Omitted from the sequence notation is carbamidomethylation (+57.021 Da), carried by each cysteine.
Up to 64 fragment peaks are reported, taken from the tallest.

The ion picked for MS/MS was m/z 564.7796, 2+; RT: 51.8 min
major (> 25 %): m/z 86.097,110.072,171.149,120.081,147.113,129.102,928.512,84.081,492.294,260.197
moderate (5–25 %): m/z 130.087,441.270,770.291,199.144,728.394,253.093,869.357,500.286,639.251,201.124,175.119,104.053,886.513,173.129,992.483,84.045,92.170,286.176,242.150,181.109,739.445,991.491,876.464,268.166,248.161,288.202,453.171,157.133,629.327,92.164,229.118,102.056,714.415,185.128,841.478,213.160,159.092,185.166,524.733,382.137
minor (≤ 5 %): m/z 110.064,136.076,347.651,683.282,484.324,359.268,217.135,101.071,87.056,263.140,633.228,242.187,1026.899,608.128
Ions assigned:
- y_1 +K, 147.11
- y_2 +L, 260.20
- y_3 +V, 359.27
- y_7, 876.46
- y_8 +D, 991.49
- b_2 +HD, 253.09
- b_3 +E, 382.14
- b_4 +A, 453.17
- b_5 +W, 639.25
- b_6 +M, 770.29
- b_7 +V, 869.36
- y_1-H2O, 129.10
- y_1-NH3, 130.09
- y_2-H2O, 242.19
- internal VL-CO, 185.17
- internal VL, 213.16
- imm. E-H2O, 84.05
- imm. K-NH3, 84.08
- imm. L/I, 86.10
- imm. E, 102.06
- imm. M, 104.05
- imm. H, 110.07
- imm. W, 159.09
Best candidate: HDEAWMVLK
ID confidence: high, 99%
Mods: none | Formula: C51H77N13O14S | Calculated mass: 1127.5434 Da | Explained intensity: 52% | Cleavages seen: 8 of 8 | Protein: Synaptic vesicle glycoprotein 2A (Sv2a, Q9JIS5) | Species: Mus musculus | Observed mass: 1127.545 Da | Order taken from the database: none

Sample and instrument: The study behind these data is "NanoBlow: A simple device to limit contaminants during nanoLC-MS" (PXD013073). The specimen is from Mus musculus. Recorded for this sample: material: brain tryptic digest; dose: 100 ng peptide injected. Proteolytic enzyme: trypsin. Spectra from Q Exactive, fragmentation method HCD.